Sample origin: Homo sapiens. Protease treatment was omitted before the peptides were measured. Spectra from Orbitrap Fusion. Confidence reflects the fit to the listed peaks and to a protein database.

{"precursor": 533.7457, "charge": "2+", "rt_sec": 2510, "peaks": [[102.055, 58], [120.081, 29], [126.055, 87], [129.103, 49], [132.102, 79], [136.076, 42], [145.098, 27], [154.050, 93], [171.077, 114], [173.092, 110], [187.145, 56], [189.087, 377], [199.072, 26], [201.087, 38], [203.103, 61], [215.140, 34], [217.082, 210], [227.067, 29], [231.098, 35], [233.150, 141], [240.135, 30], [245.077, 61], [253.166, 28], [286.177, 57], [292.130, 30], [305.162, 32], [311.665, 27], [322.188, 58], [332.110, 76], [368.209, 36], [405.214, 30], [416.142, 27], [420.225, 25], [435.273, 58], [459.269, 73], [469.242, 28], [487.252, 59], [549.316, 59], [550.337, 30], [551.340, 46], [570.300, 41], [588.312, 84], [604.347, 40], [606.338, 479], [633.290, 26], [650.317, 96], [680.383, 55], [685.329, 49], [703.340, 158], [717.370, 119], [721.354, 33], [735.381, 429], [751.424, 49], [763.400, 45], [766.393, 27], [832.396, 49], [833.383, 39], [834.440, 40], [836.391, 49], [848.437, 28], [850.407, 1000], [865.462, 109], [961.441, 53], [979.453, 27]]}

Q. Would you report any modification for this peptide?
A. No modification to report.

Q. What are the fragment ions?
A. y7 (850.41); y5 (606.34); y6 (735.38); a2 (189.09); b2 (217.08); y6-H2O (717.37); b3 (332.11); internal ED (245.08); y4 (549.32); E immonium (102.06); y2 (322.19); y3 (435.27); y8-H2O (961.44); y7-H2O (832.40); y7-NH3 (833.38); y2-NH3 (305.16); internal ED-H2O (227.07); F immonium (120.08); y8 (979.45); internal DEGN (416.14); b2-H2O (199.07)

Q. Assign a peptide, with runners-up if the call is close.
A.
  SEDEGNLRF 99%

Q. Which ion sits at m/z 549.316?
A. The ion at m/z 549.316 is y4, corresponding to the last 4 residues (NLRF), charge 1+.

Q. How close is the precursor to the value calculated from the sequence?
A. The error is +3.9 ppm relative to the theoretical m/z of 533.7436.